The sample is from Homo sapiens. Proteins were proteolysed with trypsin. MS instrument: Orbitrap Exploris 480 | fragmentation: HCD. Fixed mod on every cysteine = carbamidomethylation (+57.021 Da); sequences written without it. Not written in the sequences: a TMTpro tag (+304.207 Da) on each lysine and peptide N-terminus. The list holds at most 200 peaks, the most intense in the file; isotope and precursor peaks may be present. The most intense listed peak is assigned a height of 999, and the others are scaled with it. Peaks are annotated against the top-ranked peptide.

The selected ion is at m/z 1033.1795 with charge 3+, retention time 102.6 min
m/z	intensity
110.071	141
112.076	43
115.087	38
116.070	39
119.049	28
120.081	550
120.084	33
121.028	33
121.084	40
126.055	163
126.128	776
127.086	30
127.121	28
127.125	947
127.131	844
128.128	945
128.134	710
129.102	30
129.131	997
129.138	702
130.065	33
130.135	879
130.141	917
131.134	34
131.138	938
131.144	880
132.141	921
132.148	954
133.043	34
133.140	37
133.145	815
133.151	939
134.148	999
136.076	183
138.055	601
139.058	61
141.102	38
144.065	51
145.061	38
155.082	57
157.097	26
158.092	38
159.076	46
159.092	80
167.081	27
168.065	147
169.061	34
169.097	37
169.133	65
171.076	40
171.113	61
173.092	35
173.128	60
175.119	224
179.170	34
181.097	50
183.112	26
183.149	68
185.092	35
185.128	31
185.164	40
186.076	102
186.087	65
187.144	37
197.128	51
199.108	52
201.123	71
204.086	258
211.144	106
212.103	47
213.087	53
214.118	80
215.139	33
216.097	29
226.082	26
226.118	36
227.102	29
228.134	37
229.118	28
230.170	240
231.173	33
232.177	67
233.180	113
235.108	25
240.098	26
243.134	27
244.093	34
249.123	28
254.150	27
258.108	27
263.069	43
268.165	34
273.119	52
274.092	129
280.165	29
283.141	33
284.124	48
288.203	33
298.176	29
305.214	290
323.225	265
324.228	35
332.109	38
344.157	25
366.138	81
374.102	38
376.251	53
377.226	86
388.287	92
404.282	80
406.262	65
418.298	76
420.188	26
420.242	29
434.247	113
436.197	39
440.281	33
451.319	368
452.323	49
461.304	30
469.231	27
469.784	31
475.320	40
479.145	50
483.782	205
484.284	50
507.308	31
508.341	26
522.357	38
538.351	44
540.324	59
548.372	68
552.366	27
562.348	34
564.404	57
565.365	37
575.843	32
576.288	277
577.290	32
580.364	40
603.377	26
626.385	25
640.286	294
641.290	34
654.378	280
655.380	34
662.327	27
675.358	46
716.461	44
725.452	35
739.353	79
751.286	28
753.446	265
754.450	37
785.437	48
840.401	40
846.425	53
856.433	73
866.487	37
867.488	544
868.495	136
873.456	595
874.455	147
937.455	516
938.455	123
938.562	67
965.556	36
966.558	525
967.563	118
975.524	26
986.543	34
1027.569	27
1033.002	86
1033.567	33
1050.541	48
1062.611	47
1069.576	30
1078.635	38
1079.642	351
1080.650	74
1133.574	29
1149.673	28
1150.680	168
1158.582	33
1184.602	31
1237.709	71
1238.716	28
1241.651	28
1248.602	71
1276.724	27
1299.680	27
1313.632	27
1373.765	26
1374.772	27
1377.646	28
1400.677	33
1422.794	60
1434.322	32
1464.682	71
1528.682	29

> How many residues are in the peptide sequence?
Length: 25 residues.

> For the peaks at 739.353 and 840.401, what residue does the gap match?
It works out to 101.048, which fits threonine (T) (residue mass 101.048).

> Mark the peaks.
120.081 imm(F), 121.084 imm(F) iso1, 126.128 reporter ion, 127.121 reporter ion, 127.125 reporter ion, 127.131 reporter ion, 128.128 reporter ion, 128.134 reporter ion, 129.131 reporter ion, 129.138 reporter ion, 130.135 reporter ion, 130.141 reporter ion, 131.134 reporter ion, 131.138 reporter ion, 131.144 reporter ion, 132.141 reporter ion, 132.148 reporter ion, 133.140 reporter ion, 133.145 reporter ion, 133.151 reporter ion, 134.148 reporter ion, 158.092 y1-NH3, 175.119 y1, 216.097 int(ASG), 273.119 int(SGQ), 280.165 int(PTV-H2O), 298.176 int(PTV), 305.214 whole tag, 332.109 int(SED), 344.157 int(ASGQ), 406.262 b1, 420.188 int(SGQF), 436.197 y3, 469.231 y8^2, 479.145 int(SEDM(ox)), 507.308 b2, 576.288 y5-CH4SO, 577.290 y5-CH4SO iso1, 626.385 a3, 640.286 y5, 641.290 y5 iso1, 654.378 b3, 655.380 b3 iso1, 675.358 y6-CH4SO, 725.452 a4, 739.353 y6, 753.446 b4, 754.450 b4 iso1, 840.401 y7, 867.488 b5, 868.495 b5 iso1, 873.456 y8-CH4SO, 874.455 y8-CH4SO iso1, 937.455 y8, 938.455 y8 iso1, 938.562 a6, 966.558 b6, 967.563 b6 iso1, 986.543 y9-CH4SO, 1050.541 y9, 1062.611 b7-NH3, 1079.642 b7, 1080.650 b7 iso1, 1133.574 y10-CH4SO, 1150.680 b8, 1237.709 b9, 1238.716 b9 iso1, 1248.602 y11-CH4SO, 1276.724 b10-H2O, 1377.646 y12-CH4SO, 1422.794 b11, 1464.682 y13-CH4SO, 1528.682 y13

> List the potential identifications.
#1 TTFVNVIASGQFSEDM(ox)IPTVGFNM(ox)R - 99%

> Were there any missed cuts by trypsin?
Zero missed sites.

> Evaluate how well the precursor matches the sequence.
The expected m/z is 1033.1813, making the error -1.8 ppm.

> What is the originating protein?
ADP-ribosylation factor-like protein 8B (ARL8B, Q9NVJ2), residues 34 to 58.

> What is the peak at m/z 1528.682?
The peak at m/z 1528.682 is the ion y13, which here means the last 13 residues (SEDMIPTVGFNMR), charge 1+.